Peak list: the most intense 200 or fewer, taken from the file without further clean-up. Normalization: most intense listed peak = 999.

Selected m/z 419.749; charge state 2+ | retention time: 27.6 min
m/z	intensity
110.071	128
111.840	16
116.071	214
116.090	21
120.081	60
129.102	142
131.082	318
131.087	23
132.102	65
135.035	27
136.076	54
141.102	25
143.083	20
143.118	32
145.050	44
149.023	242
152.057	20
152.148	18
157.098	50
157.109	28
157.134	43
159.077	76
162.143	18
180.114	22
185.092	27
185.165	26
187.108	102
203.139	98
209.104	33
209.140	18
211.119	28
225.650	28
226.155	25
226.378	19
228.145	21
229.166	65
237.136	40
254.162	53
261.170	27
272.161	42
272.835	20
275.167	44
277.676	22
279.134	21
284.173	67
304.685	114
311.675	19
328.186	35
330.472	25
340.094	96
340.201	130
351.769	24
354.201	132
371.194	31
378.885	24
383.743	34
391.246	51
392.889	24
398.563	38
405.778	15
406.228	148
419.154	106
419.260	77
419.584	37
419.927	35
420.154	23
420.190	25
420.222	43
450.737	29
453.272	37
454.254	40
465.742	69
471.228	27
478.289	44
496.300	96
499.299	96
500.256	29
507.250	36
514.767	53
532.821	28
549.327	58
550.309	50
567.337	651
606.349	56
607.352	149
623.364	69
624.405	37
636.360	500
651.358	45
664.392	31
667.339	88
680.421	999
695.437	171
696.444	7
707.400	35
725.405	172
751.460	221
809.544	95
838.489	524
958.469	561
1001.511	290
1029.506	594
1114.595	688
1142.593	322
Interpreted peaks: 680.421 -> y6; 567.337 -> y5; 838.489 -> p; 636.360 -> b6; 131.082 -> a2; 751.460 -> y7; 354.201 -> b7++; 340.201 -> y3; 110.071 -> Imm-H; 203.139 -> y2; 496.300 -> y4; 499.299 -> b5; 159.077 -> b2; 284.173 -> y5++; 132.102 -> y1; 550.309 -> y5-NH3; 478.289 -> y4-H2O; 272.161 -> b3; 707.400 -> b7
Leading candidate: SALARHAL, probability 99%
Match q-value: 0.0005 | Source protein: [F-actin]-monooxygenase MICAL1 (MICAL1, Q8TDZ2) | Position in protein: 838-845 | Organism: Homo sapiens | Neutral mass: 837.483 Da | Stretches of unproven order: none

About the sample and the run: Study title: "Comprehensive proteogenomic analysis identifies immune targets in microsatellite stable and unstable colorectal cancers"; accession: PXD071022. The analysed material came from Homo sapiens. Sample conditions: material: primary tumor tissue (colon); clinical group: colorectal adenocarcinoma; extract: HLA class I peptides (W6/32 immunoprecipitation). Was there a digestion step? No, the peptides were measured without protease treatment. Note that the instrument was Orbitrap Ascend.